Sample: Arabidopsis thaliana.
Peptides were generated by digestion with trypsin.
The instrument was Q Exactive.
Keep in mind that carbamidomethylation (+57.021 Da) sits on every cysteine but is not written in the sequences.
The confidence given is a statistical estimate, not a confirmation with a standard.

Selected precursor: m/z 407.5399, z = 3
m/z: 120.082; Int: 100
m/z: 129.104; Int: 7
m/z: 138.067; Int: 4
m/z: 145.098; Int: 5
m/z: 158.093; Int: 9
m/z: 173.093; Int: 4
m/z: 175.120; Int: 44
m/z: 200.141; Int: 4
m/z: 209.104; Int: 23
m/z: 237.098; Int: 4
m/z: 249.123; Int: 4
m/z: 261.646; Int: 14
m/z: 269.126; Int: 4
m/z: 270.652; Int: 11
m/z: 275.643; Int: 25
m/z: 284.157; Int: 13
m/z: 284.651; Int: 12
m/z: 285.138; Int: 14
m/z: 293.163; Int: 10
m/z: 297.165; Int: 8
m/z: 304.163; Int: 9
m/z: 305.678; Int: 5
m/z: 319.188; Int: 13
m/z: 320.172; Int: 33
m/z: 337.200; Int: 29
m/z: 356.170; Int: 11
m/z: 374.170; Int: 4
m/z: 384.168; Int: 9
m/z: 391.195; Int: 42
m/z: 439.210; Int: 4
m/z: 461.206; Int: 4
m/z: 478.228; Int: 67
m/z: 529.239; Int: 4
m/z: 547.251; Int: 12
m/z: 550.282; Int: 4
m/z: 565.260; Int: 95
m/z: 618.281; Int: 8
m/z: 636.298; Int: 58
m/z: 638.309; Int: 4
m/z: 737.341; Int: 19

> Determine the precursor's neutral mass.
1219.598 Da, i.e. (m/z − 1.00728) × 3.

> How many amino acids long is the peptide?
The peptide has 11 residues.

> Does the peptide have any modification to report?
No, nothing to report.

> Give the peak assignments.
120.082 immonium F; 145.098 internal-TA-CO; 158.093 y1-NH3; 173.093 internal-TA; 175.120 y1; 200.141 b2; 209.104 internal-AH; 249.123 internal-FT; 284.157 b5-H2O^2; 284.651 b5-NH3^2; 285.138 internal-HF; 293.163 b5^2; 304.163 y2; 319.188 b3-H2O; 320.172 b3-NH3; 337.200 b3; 374.170 y3-NH3; 391.195 y3; 461.206 y4-NH3; 478.228 y4; 547.251 y5-H2O; 565.260 y5; 618.281 y6-H2O; 636.298 y6; 737.341 y7

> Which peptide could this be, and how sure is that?
KAHFTASSSER 99%

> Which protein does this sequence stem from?
Large ribosomal subunit protein uL24z (RPL26A, P51414), residues 16 to 26.